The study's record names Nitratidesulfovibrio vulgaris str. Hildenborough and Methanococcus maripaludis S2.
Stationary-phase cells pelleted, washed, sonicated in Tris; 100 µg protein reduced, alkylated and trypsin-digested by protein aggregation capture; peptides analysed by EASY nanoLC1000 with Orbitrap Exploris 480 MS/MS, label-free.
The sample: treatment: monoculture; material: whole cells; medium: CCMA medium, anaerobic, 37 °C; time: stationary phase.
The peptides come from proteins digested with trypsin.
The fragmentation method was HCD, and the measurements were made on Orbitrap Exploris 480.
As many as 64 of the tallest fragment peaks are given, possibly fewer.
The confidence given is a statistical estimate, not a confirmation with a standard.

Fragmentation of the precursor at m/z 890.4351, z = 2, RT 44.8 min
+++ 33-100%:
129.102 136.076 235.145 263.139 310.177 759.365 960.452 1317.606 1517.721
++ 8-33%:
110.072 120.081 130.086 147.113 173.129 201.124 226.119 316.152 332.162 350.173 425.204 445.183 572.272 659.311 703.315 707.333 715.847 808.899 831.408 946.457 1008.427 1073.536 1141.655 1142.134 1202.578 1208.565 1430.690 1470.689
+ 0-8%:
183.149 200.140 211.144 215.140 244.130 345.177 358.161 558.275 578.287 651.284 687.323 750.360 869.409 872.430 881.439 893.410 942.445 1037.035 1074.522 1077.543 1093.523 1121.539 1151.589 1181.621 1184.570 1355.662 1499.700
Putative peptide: YVSLDEIEKMFDYK
Certainty: secure, 99%
Molecular formula: C82H122N16O26S
Mass error: +6.7 ppm
Explained intensity: 81%
Cleavages seen: 13 of 13
Neutral mass: 1778.856 Da
Order not shown by the fragments: none
Matched peaks: 147.11 is y1, 310.18 is y2, 425.20 is y3, 572.27 is y4, 703.32 is y5, 831.41 is y6, 960.45 is y7, 1073.54 is y8, 1202.58 is y9, 1317.61 is y10, 659.31 is y10²⁺, 1430.69 is y11, 715.85 is y11²⁺, 1517.72 is y12, 759.37 is y12²⁺, 808.90 is y13²⁺, 263.14 is b2, 350.17 is b3, 578.29 is b5, 1077.54 is b9, 1355.66 is b11, 1470.69 is b12, 129.10 is y1-H2O, 130.09 is y1-NH3, 942.45 is y7-H2O, 1184.57 is y9-H2O, 1499.70 is y12-H2O, 750.36 is y12-H2O²⁺, 332.16 is b3-H2O, 235.15 is a2, 173.13 is int(SL-CO), 201.12 is int(SL), 316.15 is int(SLD), 358.16 is int(LDE), 120.08 is immonium F, 136.08 is immonium Y